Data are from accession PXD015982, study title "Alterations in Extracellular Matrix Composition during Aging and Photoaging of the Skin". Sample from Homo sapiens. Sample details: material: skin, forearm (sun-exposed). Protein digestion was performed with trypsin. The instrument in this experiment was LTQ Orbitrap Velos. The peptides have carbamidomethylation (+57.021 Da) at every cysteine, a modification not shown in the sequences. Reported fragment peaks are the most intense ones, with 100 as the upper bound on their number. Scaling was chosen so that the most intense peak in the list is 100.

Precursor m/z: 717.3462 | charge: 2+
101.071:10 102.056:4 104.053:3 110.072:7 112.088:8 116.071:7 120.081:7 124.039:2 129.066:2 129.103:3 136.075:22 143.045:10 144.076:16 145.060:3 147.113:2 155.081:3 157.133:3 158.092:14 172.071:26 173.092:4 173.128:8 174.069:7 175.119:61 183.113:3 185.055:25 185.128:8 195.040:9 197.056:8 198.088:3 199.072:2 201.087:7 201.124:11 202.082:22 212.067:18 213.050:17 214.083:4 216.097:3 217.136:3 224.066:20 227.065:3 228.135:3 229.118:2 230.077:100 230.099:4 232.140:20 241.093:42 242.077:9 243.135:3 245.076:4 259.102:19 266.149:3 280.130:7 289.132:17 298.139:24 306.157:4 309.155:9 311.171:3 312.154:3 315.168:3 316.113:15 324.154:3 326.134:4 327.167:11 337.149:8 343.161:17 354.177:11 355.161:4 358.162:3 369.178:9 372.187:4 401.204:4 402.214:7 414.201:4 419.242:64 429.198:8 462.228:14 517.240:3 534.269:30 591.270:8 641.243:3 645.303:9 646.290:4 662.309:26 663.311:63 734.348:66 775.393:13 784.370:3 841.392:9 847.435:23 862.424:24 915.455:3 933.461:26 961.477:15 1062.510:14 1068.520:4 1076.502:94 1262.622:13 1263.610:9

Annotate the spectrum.
| m/z | ion |
|---|---|
| 175.119 | y1 +R |
| 232.140 | y2 +G |
| 462.228 | y4 +TE |
| 591.270 | y5 +E |
| 662.309 | y6 +A |
| 775.393 | y7 +L |
| 862.424 | y8 +S |
| 933.461 | y9 +A |
| 1062.510 | y10 +E |
| 1262.622 | y12 +SL |
| 172.071 | b1 +[Carbamyl]-Q |
| 259.102 | b2 +S |
| 372.187 | b3 +L |
| 158.092 | y1-NH3 |
| 915.455 | y9-H2O |
| 241.093 | b2-H2O |
| 242.077 | b2-NH3 |
| 354.177 | b3-H2O |
| 355.161 | b3-NH3 |
| 144.076 | a1 |
| 401.204 | int. SLEA |
| 101.071 | immonium Q |
| 102.056 | immonium E |
| 112.088 | immonium R-NH3 |

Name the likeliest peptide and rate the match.
[Carbamyl]-QSLEASLAETEGR - strong